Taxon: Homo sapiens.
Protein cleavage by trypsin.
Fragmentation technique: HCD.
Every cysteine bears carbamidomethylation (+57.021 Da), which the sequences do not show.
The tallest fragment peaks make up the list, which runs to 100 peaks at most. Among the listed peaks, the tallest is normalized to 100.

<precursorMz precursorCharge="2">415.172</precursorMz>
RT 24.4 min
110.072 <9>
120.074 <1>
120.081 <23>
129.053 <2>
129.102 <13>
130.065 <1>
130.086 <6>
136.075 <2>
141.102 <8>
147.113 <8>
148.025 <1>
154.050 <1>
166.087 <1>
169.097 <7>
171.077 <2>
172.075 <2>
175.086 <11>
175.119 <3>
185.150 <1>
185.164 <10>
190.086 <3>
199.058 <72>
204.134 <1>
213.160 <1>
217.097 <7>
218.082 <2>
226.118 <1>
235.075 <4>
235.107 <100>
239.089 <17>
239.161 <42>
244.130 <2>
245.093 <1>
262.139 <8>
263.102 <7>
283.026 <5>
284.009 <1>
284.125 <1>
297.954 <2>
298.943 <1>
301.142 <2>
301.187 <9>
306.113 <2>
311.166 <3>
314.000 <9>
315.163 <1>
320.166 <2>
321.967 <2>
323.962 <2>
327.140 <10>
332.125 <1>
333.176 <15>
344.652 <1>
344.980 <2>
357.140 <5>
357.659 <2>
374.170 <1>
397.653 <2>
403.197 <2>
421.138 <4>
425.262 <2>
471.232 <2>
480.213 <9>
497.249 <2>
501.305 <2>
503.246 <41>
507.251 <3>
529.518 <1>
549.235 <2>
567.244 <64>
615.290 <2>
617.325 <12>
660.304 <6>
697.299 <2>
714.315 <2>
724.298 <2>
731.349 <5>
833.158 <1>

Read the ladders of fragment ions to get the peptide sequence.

The precursor appears at m/z 415.172 with charge 2+; its neutral mass is 828.329 Da.

y-ion ladder, read starting at the C-terminus, from H2O plus a proton (19.018):
y1 147.113: +128.095 = K
y2 262.139: +115.026 = D
y3 333.176: +71.037 = A
y4 480.213: +147.037 = M(+15.99)
y5 567.244: +87.031 = S
y6 714.315: +147.071 = F
Subtract the last y ion from the whole peptide (MH+): 115.02 = D

The matched sequence, DFSM[Oxidation]ADK, has a theoretical mass of 828.332 Da.

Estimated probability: 99%
Fragment annotation:
120.081  immonium F
129.102  y1-H2O
130.086  y1-NH3
147.113  y1
235.075  SM[Oxidation] internal
235.107  a2
244.130  y2-H2O
245.093  b2-H2O
262.139  y2
263.102  b2
284.125  y5++
306.113  SM[Oxidation]A internal
315.163  y3-H2O
332.125  b3-H2O
333.176  y3
357.659  y6++
421.138  SM[Oxidation]AD internal
480.213  y4
503.246  y5-CH4SO
549.235  y5-H2O
567.244  y5
714.315  y6